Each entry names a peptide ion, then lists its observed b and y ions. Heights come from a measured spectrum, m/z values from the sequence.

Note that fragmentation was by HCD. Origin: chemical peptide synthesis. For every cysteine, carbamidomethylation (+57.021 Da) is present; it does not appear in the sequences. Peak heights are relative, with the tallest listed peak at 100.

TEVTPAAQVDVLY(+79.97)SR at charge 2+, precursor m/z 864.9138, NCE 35
175.119 / 11 y1
231.098 / 100 b2
262.151 / 9 y2
330.166 / 27 b3
431.214 / 15 b4
505.181 / 17 y3
618.265 / 23 y4
649.811 / 14 y11++
700.334 / 3 y12++
717.333 / 46 y5
832.360 / 50 y6
931.428 / 45 y7
1059.487 / 3 y8
1130.524 / 42 y9
1201.561 / 26 y10
1298.614 / 91 y11
1399.662 / 9 y12

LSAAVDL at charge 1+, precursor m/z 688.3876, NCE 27
132.102 / 7 y1
201.123 / 5 b2
247.129 / 11 y2
272.160 / 16 b3
343.198 / 81 b4
346.197 / 13 y3
417.234 / 11 y4
442.266 / 100 b5
488.271 / 12 y5
557.293 / 46 b6
575.304 / 5 y6

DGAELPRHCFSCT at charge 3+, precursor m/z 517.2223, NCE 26
120.066 / 57 y1
173.056 / 62 b2
244.093 / 25 b3
280.096 / 15 y2
367.128 / 5 y3
373.135 / 10 b4
518.735 / 7 b9++
532.724 / 27 y8++
583.272 / 4 b6
589.266 / 34 y9++
592.269 / 12 b10++
635.785 / 32 b11++
653.787 / 92 y10++
689.306 / 100 y11++
715.801 / 29 b12++
717.816 / 37 y12++
1064.440 / 3 y8